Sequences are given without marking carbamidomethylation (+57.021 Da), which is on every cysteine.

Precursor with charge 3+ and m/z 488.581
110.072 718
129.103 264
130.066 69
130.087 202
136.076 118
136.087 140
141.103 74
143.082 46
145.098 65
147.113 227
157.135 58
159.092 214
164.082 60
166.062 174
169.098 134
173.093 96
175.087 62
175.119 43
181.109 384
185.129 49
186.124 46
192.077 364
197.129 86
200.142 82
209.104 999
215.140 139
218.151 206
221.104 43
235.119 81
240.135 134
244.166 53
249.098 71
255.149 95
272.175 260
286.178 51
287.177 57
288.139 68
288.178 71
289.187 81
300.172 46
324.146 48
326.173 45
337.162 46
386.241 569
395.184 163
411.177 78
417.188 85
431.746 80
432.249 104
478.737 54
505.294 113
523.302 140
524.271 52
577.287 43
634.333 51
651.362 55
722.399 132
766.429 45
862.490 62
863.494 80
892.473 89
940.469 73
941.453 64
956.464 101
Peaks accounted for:
* 110.072 = immonium H
* 129.103 = y1-H2O
* 130.087 = y1-NH3
* 141.103 = internal-PA-CO
* 143.082 = internal-AA
* 145.098 = y3 2+
* 147.113 = y1
* 159.092 = immonium W
* 169.098 = internal-PA
* 181.109 = a2
* 200.142 = y2-H2O
* 209.104 = b2
* 218.151 = y2
* 235.119 = internal-HP
* 240.135 = internal-PAA
* 272.175 = internal-WL-CO
* 289.187 = y3
* 300.172 = internal-WL
* 324.146 = internal-HW
* 337.162 = internal-AQH
* 386.241 = y4
* 395.184 = b3
* 478.737 = y9 2+
* 523.302 = y5
* 577.287 = b5-H2O
* 634.333 = y6-NH3
* 651.362 = y6
* 722.399 = y7
* 892.473 = y9-CH4SO
* 956.464 = y9
Likeliest peptide: AHWLSM(+15.99)AQHPAAK
How sure: 0.99
Also possible: -
Mods: oxidation on M6 | Molecular formula: C65H98N20O17S | Theoretical neutral mass: 1462.7140 Da | Share of listed intensity explained: 66% | Bond coverage: 10 of 12 | Source protein: Phosphoenolpyruvate carboxykinase, cytosolic [GTP] (PCK1, P35558) | Residues: 495-507 | Taxon: Homo sapiens | Observed mass: 1462.721 Da | Order taken from the database: A1-H2, S5-M6

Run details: Sample from Homo sapiens. Proteolysis: trypsin. Mass spectrometer: Q Exactive. Fragmentation method: HCD.